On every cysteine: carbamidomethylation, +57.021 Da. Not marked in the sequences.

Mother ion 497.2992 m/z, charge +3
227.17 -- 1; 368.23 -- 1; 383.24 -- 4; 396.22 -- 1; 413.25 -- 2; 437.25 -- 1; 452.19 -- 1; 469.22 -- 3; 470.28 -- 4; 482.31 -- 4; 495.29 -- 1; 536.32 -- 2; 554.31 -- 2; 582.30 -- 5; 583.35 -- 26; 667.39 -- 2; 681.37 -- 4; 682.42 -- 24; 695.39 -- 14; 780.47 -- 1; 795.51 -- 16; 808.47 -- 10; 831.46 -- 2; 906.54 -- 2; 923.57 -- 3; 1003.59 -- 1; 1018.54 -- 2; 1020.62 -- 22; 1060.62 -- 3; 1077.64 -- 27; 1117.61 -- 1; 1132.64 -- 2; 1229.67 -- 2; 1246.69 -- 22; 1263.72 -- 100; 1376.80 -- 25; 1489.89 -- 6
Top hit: ILWGPQLVTVHVK (prob. 99%)
Chemical formula: C72H116N18O16
Calculated monoisotopic mass: 1488.8817 Da
Share of listed intensity explained: 93%
Backbone bonds with an ion: 10 of 12
From protein: Cadherin-16 (Cdh16, O88338)
Protein positions: 107-119
What each peak is: 383.24 = y3, 482.31 = y4, 583.35 = y5, 682.42 = y6, 795.51 = y7, 923.57 = y8, 1020.62 = y9, 1077.64 = y10, 1263.72 = y11, 1376.80 = y12, 227.17 = b2, 413.25 = b3, 470.28 = b4, 695.39 = b6, 808.47 = b7, 906.54 = y8-NH3, 1003.59 = y9-NH3, 1060.62 = y10-NH3, 1246.69 = y11-NH3, 667.39 = a6, 780.47 = a7, 1489.89 = p, 396.22 = internal GPQL, 437.25 = internal VTVH, 469.22 = internal WGPQ

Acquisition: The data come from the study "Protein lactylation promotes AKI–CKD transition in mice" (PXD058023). Source species: Mus musculus. Experimental condition: material: kidney. Enzyme: trypsin. Data acquired on timsTOF Pro. The peak lists were processed by MaxQuant, which moves fragments of known charge to their 1+ m/z.